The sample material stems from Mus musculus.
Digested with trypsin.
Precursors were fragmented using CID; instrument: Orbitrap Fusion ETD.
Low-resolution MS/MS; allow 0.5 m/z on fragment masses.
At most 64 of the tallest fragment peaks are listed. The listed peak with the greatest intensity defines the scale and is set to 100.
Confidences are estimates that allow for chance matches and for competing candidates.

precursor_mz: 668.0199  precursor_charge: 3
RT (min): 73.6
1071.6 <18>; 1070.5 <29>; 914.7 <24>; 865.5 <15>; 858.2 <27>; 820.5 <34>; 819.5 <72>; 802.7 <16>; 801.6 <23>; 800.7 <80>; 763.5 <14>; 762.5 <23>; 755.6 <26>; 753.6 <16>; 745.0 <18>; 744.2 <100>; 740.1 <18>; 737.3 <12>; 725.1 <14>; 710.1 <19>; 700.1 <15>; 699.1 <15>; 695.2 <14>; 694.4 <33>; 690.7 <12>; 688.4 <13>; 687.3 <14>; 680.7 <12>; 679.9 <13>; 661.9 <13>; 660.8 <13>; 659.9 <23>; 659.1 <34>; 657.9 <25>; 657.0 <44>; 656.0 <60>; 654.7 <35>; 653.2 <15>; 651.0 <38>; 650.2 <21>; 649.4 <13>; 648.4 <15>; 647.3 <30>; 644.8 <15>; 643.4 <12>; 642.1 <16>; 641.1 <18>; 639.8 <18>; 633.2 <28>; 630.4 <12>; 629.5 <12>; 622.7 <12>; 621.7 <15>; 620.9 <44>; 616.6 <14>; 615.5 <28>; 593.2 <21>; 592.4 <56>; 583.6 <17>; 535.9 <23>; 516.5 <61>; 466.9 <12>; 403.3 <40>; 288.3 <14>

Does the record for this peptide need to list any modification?
Yes. Modification(s): cyclisation to pyroglutamate on the N-terminus and carbamidomethylation on C8.

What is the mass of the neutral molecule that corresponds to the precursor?
Computed: 2001.038 Da. Method: (m/z − 1.00728) × 3.

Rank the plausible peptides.
[Gln->pyro-Glu]-QVGNKTEC[Carbamidomethyl]GLLGFVLDLR (confident, 99%)

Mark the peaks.
288.3 is y2 | 403.3 is y3 | 466.9 is y8^2+ | 516.5 is y4 | 535.9 is b10^2+ | 592.4 is b11^2+ | 615.5 is y5 | 616.6 is y5 M+1 | 620.9 is b12^2+ | 694.4 is b13^2+ | 744.2 is b14^2+ | 762.5 is y6 | 763.5 is y6 M+1 | 800.7 is b15^2+ | 819.5 is y7 | 820.5 is y7 M+1 | 858.2 is b16^2+ | 914.7 is b17^2+ | 1070.5 is b10 | 1071.6 is b10 M+1

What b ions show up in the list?
b10, b11, b12, b13, b14, b15, b16 and b17.

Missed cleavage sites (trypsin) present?
Missed after K5; count 1.

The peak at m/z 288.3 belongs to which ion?
The peak at m/z 288.3 comes from y2, that is, the last 2 residues (LR), charge 1+.

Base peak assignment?
m/z 744.2 is b14^2+: the first 14 residues (QVGNKTECGLLGFV), charge 2+.